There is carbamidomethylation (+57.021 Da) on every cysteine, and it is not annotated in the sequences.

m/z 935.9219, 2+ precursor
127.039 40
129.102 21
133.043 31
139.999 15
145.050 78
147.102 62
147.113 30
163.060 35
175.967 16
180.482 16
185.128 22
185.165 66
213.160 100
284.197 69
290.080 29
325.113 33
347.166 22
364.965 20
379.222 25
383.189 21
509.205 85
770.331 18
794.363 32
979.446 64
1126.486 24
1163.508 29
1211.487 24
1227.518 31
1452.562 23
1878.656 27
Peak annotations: 147.11 y(1), 509.21 y(4), 794.36 y(7), 979.45 y(10), 1126.49 y(11), 1227.52 y(12), 213.16 b(2), 284.20 b(3), 129.10 y(1)-H2O, 185.17 a(2), 185.13 int(LA), 290.08 int(CE), 133.04 imm(C(cam))
Putative peptide: VLAACETM[+15.9949]GGATAICSDK (prob. 0.90)
Chemical formula: C74H127N21O29S3
Monoisotopic mass: 1869.8271 Da
Share of listed intensity explained: 54%
Bond coverage: 8 of 17
Neutral mass: 1869.829 Da
Order taken from the database: V1-L2, A4-E6, G9-A11, T12-I14, C15-D17

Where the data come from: The sample is from Chlamydomonas reinhardtii. The sample: strain: 21gr (CC-1690, mt+); genotype: wild type; material: cilia. The digesting enzyme was trypsin. The fragmentation method was HCD, and the measurements were made on Q Exactive HF.